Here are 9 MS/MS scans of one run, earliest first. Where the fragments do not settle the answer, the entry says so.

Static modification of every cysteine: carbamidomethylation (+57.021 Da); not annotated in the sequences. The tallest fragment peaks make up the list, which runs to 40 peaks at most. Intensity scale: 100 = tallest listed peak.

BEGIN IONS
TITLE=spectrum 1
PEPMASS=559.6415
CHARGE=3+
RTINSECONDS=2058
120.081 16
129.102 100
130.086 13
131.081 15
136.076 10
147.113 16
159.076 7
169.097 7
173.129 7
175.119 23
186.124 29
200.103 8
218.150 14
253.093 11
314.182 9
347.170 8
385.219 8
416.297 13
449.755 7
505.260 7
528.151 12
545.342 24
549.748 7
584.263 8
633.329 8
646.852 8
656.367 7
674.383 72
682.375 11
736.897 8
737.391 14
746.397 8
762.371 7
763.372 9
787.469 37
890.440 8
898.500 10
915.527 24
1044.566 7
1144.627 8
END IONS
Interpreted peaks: 175.119: y1; 416.297: y3; 545.342: y4; 674.383: y5; 787.469: y6; 915.527: y7; 1044.566: y8; 646.852: y10^2+; 682.375: y11^2+; 746.397: y12^2+; 186.124: b2; 314.182: b3; 385.219: b4; 633.329: b6; 762.371: b7; 890.440: b8; 656.367: y5-H2O; 898.500: y7-NH3; 449.755: y7-NH3^2+; 737.391: y12-H2O^2+; 169.097: b2-NH3; 200.103: int QA; 347.170: int QAF; 120.081: imm. F
Possible sequences:
- GKQAFTQ[Deamidated]QIEELKR, 0.90
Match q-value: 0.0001

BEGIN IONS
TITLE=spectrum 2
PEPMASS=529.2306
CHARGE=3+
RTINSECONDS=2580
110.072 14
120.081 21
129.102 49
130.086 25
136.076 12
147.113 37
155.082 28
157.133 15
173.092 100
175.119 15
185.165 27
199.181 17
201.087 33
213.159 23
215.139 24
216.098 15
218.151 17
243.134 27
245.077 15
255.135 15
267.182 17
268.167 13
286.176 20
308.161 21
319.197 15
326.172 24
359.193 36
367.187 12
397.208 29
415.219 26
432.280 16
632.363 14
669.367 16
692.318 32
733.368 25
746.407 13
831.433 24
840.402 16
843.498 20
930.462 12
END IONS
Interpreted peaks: 147.113: y1; 218.151: y2; 319.197: y3; 432.280: y4; 632.363: y6; 746.407: y7; 201.087: b2; 129.102: y1-H2O; 130.086: y1-NH3; 173.092: a2; 268.167: int LTA-H2O; 286.176: int LTA; 415.219: int AELT
Possible sequences:
- AEDEEEINAELTAK plus an aluminium ion in place of three protons (+23.958 Da), site not determined, 0.90

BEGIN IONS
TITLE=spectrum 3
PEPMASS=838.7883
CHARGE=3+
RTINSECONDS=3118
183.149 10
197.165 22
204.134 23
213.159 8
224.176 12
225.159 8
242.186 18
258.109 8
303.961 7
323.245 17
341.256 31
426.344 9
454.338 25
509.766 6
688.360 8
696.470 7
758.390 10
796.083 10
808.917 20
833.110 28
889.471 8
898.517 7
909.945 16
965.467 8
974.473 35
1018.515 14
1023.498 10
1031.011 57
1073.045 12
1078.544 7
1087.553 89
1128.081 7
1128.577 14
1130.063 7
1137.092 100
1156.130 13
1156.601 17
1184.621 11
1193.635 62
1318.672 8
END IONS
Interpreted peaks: 889.471: y8; 1018.515: y9; 509.766: y9^2+; 1137.092: y20^2+; 242.186: b2; 758.390: y7-H2O; 1128.081: y20-H2O^2+; 1128.577: y20-NH3^2+; 224.176: b2-H2O; 225.159: b2-NH3; 833.110: precursor-NH3^3+
Possible sequences:
- LKSLEAEILQLQ[Deamidated]EELASSERAR, 0.25
- LKSLEAEILQ[Deamidated]LQEELASSERAR, 0.25
Too few site-determining ions to place the modification firmly.

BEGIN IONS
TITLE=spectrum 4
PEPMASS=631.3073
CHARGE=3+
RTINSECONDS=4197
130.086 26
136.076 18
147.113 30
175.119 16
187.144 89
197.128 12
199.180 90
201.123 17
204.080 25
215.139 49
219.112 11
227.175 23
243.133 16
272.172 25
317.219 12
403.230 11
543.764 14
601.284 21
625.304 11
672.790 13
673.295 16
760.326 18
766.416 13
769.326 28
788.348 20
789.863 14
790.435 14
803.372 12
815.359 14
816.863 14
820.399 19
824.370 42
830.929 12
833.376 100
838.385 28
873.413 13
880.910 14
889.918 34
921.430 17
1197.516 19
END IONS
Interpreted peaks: nothing assigned
Possible sequences: unknown

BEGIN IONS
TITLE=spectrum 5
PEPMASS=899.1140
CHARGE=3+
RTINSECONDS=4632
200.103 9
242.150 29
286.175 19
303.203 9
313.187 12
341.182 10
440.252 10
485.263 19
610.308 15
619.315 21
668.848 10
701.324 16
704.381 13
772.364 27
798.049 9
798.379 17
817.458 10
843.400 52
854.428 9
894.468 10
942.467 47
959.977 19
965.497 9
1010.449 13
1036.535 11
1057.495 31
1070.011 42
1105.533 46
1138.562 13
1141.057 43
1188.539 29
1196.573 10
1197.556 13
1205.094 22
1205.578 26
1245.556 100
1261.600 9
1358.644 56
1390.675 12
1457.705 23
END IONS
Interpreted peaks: 701.324: y5; 772.364: y6; 843.400: y7; 942.467: y8; 1057.495: y9; 286.175: b3; 1197.556: y11-CH4SO; 242.150: int VAA
Possible sequences:
- TAIAKAGYTDQVVIGM[Oxidation]DVAASEFYR via the M+3 peak, 0.85
- TAIAKAGYTDQ[Deamidated]VVIGM[Oxidation]DVAASEFYR via the M+2 peak, 0.05
Deamidation and a 13C precursor both add about 1 Da.
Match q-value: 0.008 | From protein: Alpha-enolase (Eno1, P17182) | Species: Mus musculus

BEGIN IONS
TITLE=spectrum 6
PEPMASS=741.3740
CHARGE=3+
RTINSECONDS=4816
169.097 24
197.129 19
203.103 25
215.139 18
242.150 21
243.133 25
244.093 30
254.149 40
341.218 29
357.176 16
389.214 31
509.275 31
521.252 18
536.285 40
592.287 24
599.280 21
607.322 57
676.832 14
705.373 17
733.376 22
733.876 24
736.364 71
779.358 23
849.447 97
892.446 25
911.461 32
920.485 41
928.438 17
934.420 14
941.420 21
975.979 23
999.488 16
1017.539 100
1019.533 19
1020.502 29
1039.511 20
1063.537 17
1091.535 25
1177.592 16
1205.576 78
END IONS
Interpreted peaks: nothing assigned
Possible sequences: no peptide assigned

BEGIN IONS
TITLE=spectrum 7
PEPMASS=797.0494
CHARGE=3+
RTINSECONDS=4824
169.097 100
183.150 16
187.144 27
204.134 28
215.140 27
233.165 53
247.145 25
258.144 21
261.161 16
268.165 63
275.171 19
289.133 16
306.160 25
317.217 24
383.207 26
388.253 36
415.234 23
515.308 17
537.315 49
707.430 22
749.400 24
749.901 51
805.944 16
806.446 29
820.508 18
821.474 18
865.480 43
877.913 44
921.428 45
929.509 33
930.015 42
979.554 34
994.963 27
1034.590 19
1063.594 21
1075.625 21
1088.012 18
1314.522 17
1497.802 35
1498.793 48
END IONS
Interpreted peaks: 275.171: y2; 388.253: y3; 865.480: y7; 1075.625: y9; 877.913: y16^2+; 921.428: y17^2+; 994.963: y18^2+; 1088.012: y19^2+; 215.140: b2; 1314.522: b12; 258.144: y2-NH3; 383.207: b3-H2O; 187.144: a2
Possible sequences:
- LTWFSPEDDGGSPITNYVIQK, carrying a sodium ion in place of a proton (+21.982 Da) at an undetermined site, 0.40

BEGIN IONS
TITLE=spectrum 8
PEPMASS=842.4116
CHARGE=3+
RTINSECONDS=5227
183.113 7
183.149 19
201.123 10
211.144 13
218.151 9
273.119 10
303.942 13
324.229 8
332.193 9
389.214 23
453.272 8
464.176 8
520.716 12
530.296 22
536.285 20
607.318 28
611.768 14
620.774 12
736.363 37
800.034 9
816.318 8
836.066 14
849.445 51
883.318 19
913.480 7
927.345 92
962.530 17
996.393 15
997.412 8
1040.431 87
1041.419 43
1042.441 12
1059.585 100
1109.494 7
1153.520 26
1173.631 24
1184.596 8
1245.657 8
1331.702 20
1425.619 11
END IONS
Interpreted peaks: 218.151: y2; 332.193: y3; 389.214: y4; 536.285: y5; 607.318: y6; 736.363: y7; 849.445: y8; 962.530: y9; 1059.585: y10; 530.296: y10^2+; 1173.631: y11; 927.345: b8; 1040.431: b9; 1153.520: b10; 201.123: y2-NH3; 183.149: int PL-CO; 211.144: int PL; 324.229: int PLL; 453.272: int PLLE
Possible sequences:
- MQGTLEDQIIQANPLLEAFGNAK, carrying an aluminium ion in place of three protons (+23.958 Da) at an undetermined site, 0.90
From protein: Myosin, heavy polypeptide 13, skeletal muscle (Myh13, B1AR69) | Species: Mus musculus

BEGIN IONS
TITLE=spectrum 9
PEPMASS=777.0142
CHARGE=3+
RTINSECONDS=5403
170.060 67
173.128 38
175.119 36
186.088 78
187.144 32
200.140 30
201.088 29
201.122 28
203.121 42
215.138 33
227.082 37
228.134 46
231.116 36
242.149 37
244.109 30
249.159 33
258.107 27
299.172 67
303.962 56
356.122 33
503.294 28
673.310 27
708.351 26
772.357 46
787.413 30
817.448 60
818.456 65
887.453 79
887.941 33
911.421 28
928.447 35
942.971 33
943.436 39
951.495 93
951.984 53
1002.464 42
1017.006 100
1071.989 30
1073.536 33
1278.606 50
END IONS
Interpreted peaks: 772.357: y6; 928.447: y8; 943.436: y17^2+; 1071.989: y20^2+; 244.109: b2; 911.421: y8-NH3
Possible sequences:
- WGEAGAEYVVESTGVFTTM[Oxidation]EK + a sodium ion in place of a proton (+21.982 Da) (site open), 0.40

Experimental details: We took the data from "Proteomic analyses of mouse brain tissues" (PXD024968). This sample is of Mus musculus origin. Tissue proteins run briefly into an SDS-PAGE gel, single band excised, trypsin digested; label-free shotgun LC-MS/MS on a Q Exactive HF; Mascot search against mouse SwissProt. Digest: trypsin. Fragmentation was carried out by HCD, with Q Exactive HF as the instrument.